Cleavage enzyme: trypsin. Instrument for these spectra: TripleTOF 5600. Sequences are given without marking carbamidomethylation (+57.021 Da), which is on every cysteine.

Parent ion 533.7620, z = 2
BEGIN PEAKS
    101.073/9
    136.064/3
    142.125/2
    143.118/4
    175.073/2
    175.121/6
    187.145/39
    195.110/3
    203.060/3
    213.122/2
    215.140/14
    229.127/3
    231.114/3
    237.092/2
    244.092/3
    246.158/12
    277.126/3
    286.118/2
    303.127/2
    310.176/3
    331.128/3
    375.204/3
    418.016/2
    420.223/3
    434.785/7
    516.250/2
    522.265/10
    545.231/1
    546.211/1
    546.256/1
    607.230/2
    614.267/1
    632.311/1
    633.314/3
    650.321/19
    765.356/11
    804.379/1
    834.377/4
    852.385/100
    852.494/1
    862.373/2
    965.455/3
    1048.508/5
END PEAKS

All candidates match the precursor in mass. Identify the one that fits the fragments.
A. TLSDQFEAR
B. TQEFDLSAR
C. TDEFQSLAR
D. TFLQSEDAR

Best fit: A

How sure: 99%
Ion assignments: 175.121 y1; 187.145 a2; 215.140 b2; 229.127 y2-NH3; 244.092 int(DQ); 246.158 y2; 331.128 int(SDQ); 375.204 y3; 522.265 y4; 632.311 y5-H2O; 650.321 y5; 765.356 y6; 834.377 y7-H2O; 852.385 y7; 965.455 y8